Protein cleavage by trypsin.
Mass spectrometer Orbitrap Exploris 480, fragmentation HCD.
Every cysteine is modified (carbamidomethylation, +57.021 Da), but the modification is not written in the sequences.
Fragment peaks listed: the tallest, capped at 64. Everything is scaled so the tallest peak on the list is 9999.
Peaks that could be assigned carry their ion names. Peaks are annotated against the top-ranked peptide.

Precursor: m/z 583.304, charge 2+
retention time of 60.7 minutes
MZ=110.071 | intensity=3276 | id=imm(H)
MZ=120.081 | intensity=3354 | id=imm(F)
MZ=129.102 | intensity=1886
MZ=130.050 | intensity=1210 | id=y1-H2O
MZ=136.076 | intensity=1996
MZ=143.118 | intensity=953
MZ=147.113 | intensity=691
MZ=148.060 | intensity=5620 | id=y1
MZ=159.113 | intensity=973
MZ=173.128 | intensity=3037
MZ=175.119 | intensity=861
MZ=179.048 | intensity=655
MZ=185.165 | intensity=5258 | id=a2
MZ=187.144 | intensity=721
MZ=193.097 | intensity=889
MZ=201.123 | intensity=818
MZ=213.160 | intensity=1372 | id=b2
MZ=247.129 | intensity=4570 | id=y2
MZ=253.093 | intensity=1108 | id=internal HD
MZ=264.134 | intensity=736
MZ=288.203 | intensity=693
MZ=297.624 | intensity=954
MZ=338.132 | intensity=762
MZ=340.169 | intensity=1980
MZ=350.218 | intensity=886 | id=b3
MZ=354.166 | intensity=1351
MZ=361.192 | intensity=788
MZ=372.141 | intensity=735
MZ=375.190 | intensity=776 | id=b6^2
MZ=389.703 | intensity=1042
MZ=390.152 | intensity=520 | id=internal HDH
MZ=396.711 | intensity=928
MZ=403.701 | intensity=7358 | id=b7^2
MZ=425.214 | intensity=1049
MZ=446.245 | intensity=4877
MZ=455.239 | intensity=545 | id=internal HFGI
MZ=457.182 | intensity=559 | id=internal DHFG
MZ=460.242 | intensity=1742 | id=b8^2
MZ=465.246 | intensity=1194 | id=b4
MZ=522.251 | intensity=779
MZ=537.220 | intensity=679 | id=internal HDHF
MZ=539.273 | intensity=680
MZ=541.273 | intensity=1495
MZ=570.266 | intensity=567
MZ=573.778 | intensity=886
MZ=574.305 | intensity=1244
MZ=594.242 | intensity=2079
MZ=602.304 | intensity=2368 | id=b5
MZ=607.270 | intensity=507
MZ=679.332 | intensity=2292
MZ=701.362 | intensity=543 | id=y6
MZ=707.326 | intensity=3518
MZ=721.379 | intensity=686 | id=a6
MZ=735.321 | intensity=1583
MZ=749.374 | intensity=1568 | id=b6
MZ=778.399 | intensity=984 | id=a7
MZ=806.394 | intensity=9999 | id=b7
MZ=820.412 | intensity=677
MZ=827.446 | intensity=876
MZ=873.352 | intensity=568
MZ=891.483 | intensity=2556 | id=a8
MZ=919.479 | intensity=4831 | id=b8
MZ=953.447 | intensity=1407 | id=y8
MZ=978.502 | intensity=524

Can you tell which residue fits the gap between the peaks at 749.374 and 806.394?
The peaks are 57.020 apart, matching glycine (G) with residue mass 57.021.

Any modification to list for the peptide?
The answer is no.

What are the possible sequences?
1) VIHDHFGIVE (0.99)

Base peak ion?
m/z 806.394 corresponds to b7, i.e. the first 7 residues (VIHDHFG), charge 1+.

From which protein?
Glyceraldehyde-3-phosphate dehydrogenase (GAPDH, P10096), residues 161 to 170 (other genes whose proteins hold it: 1).

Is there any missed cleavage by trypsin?
The peptide contains none.

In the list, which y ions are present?
y1, y2, y6 and y8.